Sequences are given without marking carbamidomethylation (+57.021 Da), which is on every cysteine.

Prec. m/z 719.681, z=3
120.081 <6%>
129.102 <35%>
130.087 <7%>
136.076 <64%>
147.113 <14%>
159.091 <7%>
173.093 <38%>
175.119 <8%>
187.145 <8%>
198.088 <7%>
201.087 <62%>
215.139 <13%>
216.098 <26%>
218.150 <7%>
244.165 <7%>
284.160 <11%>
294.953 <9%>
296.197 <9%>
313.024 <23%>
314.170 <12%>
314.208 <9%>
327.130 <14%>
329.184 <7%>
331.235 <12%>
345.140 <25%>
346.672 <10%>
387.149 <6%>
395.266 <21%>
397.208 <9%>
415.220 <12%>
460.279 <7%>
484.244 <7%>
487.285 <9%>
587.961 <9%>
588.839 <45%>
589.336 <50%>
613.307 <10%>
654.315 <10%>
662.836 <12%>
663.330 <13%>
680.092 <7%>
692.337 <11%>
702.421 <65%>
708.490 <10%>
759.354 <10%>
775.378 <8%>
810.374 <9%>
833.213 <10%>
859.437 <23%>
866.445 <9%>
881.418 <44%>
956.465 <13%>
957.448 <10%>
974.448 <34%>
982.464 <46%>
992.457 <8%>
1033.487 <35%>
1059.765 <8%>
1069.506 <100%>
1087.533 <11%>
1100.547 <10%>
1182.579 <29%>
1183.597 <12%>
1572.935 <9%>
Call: AELTSQESQISTYEEELAK at M+1 [high]
PTMs: none | Formula: C91H146N22O38 | Monoisotopic mass: 2155.0168 Da | Matched intensity: 56% | Backbone bonds with an ion: 12 of 18 | Protein's organism: Homo sapiens | Observed mass: 2156.021 Da (M+1 peak) | Stretches of unproven order: A1-E2, S5-E7, S8-Q9, Y13-E15
Assignments: 129.102 y1-H2O | 130.087 y1-NH3 | 136.076 immonium Y | 147.113 y1 | 173.093 a2 | 187.145 internal LT-CO | 198.088 internal SQ-H2O | 201.087 b2 | 215.139 internal LT | 216.098 internal SQ | 218.150 y2 | 314.170 b3 | 314.208 y3-NH3 | 327.130 internal SQE-H2O | 329.184 internal SQI | 331.235 y3 | 345.140 internal SQE | 397.208 b4-H2O | 415.220 b4 | 460.279 y4 | 484.244 b5-H2O | 759.354 b7 | 881.418 y7 | 974.448 b9 | 982.464 y8 | 1069.506 y9 | 1087.533 b10 | 1182.579 y10

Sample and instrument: Source species: Homo sapiens. Proteolytic enzyme: trypsin. Peptides were fragmented with HCD.